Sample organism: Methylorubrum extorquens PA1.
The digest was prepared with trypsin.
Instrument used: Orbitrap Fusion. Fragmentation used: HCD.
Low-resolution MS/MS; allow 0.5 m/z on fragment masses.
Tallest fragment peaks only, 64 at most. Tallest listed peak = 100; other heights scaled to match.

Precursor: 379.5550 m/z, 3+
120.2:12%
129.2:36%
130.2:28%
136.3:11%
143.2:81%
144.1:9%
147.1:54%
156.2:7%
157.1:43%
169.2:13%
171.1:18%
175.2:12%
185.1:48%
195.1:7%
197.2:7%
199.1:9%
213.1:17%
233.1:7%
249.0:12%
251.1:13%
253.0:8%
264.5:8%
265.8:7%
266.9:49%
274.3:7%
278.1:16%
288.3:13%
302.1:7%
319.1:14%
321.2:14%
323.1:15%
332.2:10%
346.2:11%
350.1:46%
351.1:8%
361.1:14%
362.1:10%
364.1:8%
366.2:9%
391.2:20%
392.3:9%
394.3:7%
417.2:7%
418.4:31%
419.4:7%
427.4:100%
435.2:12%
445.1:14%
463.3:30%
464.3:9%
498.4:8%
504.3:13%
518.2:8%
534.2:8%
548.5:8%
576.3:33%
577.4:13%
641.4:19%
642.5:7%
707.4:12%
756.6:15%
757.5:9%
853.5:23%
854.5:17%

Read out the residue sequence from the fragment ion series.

The precursor, m/z 379.5550 with charge state 3+, has neutral mass 1135.643 Da.

y series, read from the C-terminus, starting from water plus a proton (19.018):
y1 147.1: +128.1 = K/Q
y2 278.1: +131.0 = M
y3 391.2: +113.1 = L/I
y4 504.3: +113.1 = L/I
y5 641.4: +137.1 = H
y6 756.6: +115.2 = D
y7 853.5: +96.9 = P
From the final y ion to the whole peptide (MH+): 283.2 = a gap, perhaps P + W

Putting the steps together: [gap 283.2]PDHLLM(K/Q). This is not a full sequence. Each L may be isoleucine.

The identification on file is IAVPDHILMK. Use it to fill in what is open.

IAV accounts for the 283.2 gap (calc. 283.190).
The peptide's calculated mass is 1135.642 Da.

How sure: very high
Assignments: 129.2 is y1-H2O+, 147.1 is y1+, 157.1 is a2+, 185.1 is b2+, 249.0 is b5++, 253.0 is y6+++ or y4++, 278.1 is y2+, 321.2 is y5++, 391.2 is y3+, 418.4 is y7-H2O++, 427.4 is y7++, 504.3 is y4+, 641.4 is y5+, 642.5 is y5+ M+1, 756.6 is y6+, 757.5 is y6+ M+1, 853.5 is y7+